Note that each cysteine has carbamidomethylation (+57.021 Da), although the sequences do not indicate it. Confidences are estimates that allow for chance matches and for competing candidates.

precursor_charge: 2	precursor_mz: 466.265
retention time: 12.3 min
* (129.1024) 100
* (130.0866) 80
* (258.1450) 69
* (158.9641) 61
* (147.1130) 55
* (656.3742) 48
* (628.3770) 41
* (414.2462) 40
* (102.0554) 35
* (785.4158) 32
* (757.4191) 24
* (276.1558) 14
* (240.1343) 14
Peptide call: EKIEREK
Probability correct: 50%
Alternative assignments: ERLEKEK, 10%; ERKELEK, 10%
More than one sequence is compatible with the scan.
Marked peaks, taking the likeliest candidate: 102.0554 [a1] | 129.1024 [y1-H2O] | 130.0866 [y1-NH3] | 147.1130 [y1] | 240.1343 [b2-H2O] | 258.1450 [b2] | 276.1558 [y2] | 414.2462 [y3-H2O] | 628.3770 [a5] | 656.3742 [b5] | 757.4191 [a6] | 785.4158 [b6]

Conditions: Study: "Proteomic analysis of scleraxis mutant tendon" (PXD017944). The sample was taken from Mus musculus. Sample conditions: material: plantaris tendon; genotype: scleraxis mutant; treatment: mechanical overload; time: 14 days overload; extract: 4 M guanidine-HCl soluble fraction. The proteins had been digested by trypsin. Analysis was carried out on Q Exactive.